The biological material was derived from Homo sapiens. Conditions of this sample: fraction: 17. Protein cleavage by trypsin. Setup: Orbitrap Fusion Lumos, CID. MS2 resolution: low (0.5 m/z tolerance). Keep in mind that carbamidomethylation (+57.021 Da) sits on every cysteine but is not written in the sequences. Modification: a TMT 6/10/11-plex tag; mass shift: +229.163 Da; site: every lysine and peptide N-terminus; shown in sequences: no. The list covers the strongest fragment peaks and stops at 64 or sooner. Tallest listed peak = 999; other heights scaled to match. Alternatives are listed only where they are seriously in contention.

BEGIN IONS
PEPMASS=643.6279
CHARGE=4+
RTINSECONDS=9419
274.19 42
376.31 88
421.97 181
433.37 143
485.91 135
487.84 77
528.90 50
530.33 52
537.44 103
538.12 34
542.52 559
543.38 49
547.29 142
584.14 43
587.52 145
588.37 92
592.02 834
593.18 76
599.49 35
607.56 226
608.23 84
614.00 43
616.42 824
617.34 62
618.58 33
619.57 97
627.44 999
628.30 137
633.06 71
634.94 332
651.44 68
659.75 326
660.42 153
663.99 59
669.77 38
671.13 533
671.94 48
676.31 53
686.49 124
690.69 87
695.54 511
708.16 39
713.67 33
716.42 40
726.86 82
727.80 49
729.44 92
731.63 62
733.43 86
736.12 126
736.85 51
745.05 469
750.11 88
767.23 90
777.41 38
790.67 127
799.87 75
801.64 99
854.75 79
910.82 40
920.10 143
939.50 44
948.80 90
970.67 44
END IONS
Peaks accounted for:
y1 +K	376.31
y2 +G	433.37
y3 +N	547.29
y4 +E	676.31
y5 +G	733.43
y7(2+) +QL	487.84
y8(2+) +V	537.44
y10(2+) +GT	616.42
y11(2+) +S	659.75
y12(2+) +A	695.54
y13(2+) +V	745.05
y14(2+) +L	801.64
b3 +IFP	587.52
b5 +AA	729.44
b6(2+) +L	421.97
b7 +Q	970.67
b8(2+) +L	542.52
b9(2+) +V	592.02
b10(2+) +A	627.44
b11(2+) +S	671.13
b13(2+) +GT	750.11
b16(2+) +VQL	920.10
y3-NH3	530.33
y5-NH3	716.42
y10-H2O(2+)	607.56
y12-H2O(2+)	686.49
y13-H2O(2+)	736.12
b12-H2O(2+)	690.69
b14-H2O(2+)	790.67
b17(2+) or y17-H2O(2+)	948.80
Potential peptides:
- IFPAALQLVASGTVQLGENGK - 0.99
Elemental formula: C111[13C]8H197N27[15N]2O33
Calculated mass: 2570.4838 Da
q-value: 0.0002
Order not fixed by the main ion series: I1-P3, G12-T13, Q15-L16